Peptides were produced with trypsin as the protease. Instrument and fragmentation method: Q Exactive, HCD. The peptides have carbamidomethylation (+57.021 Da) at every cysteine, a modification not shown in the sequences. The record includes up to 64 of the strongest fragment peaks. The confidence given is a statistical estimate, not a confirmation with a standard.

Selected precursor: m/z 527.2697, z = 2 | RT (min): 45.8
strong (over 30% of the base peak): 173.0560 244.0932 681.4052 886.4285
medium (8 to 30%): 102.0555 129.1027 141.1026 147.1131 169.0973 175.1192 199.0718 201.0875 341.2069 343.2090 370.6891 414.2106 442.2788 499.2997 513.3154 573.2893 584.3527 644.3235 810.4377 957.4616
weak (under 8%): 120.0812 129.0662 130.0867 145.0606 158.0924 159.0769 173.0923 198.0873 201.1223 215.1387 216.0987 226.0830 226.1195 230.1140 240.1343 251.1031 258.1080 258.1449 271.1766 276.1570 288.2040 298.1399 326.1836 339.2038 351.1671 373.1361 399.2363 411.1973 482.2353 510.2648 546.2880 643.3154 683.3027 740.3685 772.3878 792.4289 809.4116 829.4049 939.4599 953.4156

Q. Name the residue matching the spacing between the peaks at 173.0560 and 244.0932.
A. A gap of 71.0372 fits alanine (A), residue mass 71.0371.

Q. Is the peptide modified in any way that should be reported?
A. No, nothing to report.

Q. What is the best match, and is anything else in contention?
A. DGAEPAAVPAR
Posterior probability: 0.99

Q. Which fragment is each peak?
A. 102.0555 is immonium E; 129.0662 is internal GA; 141.1026 is internal PA-CO; 145.0606 is a2; 158.0924 is y1-NH3; 169.0973 is internal PA; 173.0560 is b2; 173.0923 is internal AE-CO; 175.1192 is y1; 201.0875 is internal AE; 216.0987 is a3; 226.0830 is b3-H2O; 240.1343 is internal PAA; 244.0932 is b3; 258.1080 is internal GAE; 298.1399 is internal AEP; 326.1836 is y3-NH3; 339.2038 is internal PAAV; 341.2069 is y7^2; 343.2090 is y3; 373.1361 is b4; 442.2788 is y4; 513.3154 is y5; 584.3527 is y6; 681.4052 is y7

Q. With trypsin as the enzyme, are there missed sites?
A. There are none.